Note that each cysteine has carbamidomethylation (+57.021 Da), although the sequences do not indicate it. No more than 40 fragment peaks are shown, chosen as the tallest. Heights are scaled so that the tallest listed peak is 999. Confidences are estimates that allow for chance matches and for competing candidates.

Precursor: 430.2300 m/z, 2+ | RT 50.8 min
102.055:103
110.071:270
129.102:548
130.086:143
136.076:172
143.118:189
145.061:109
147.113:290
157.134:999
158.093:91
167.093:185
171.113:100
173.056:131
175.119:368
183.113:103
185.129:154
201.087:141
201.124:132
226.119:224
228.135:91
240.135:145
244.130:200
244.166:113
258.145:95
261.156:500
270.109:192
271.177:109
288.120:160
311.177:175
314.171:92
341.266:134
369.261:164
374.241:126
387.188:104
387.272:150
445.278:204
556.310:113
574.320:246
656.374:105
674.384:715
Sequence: DGLEALNK (prob. 99%)
PTMs: none | Chemical formula: C36H62N10O14 | Calculated mass: 858.4447 Da | Precursor error: +0.9 ppm | Explained intensity: 35% | Backbone bonds with an ion: 6 of 7 | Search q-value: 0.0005 | Taxon: Fusobacterium nucleatum | Measured neutral mass: 858.445 Da | Order not fixed by the main ion series: D1-G2
Peak annotations: y1-18 at 129.102; y2 at 261.156; y1 at 147.113; y5 at 574.320; y4 at 445.278; y2-17 at 244.130; y1-17 at 130.086; b2 at 173.056; y3 at 374.241; y5-18 at 556.310; a2 at 145.061; immonium E at 102.055; a3 at 258.145; LEA internal at 314.171

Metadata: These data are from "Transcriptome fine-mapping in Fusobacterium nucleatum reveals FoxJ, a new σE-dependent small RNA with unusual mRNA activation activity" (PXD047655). organism=Fusobacterium nucleatum subsp. nucleatum ATCC 23726. Experimental condition: strain: ATCC 23726; material: cells; genome: NZ_CP028109.1. The enzyme used for digestion was trypsin. Fragmentation: HCD; instrument: Orbitrap Fusion.